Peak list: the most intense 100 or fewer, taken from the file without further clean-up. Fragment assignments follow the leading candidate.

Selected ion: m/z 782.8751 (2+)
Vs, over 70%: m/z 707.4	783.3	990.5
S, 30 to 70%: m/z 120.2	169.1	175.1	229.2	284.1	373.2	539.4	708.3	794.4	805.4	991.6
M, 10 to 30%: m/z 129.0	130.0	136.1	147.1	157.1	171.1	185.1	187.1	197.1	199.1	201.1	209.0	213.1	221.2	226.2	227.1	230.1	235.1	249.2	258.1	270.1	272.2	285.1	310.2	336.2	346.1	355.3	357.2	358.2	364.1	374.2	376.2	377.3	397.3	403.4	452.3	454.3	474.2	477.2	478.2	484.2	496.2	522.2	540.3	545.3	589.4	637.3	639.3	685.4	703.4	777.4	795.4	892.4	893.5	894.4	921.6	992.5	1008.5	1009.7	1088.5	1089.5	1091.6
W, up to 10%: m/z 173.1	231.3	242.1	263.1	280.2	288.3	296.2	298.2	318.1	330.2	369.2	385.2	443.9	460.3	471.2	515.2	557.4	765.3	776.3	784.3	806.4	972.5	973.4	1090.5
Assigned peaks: 175.1 is y1; 373.2 is y3; 637.3 is y5; 805.4 is y7; 892.4 is y8; 1088.5 is y10; 229.2 is b2; 376.2 is b3; 477.2 is b4; 157.1 is y1-H2O; 522.2 is y4-H2O; 539.4 is y5-H3PO4; 707.4 is y7-H3PO4; 794.4 is y8-H3PO4; 893.5 is y9-H3PO4; 990.5 is y10-H3PO4; 1091.6 is y11-H3PO4; 201.1 is a2; 120.2 is imm(F); 374.2 is y3 iso1; 795.4 is y8-H3PO4 iso1; 806.4 is y7 iso1; 894.4 is y9-H3PO4 iso1; 1089.5 is y10 iso1
Call: IDFTPVSPAPS[Phospho]PTR
Confidence in the match: confident, 98%
Chemical formula: C67H106N17O24P
Theoretical neutral mass: 1563.7334 Da
Share of listed intensity explained: 38%
Bonds covered: 8 of 13
Organism: Mus musculus
Observed mass: 1563.736 Da
Order taken from the database: I1-D2, P5-V6, P8-A9, P10-S11, P12-T13

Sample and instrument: The sample derives from Mus musculus. Spectrometer: Orbitrap Fusion Lumos. The fragment scans are low resolution (about ±0.5 m/z).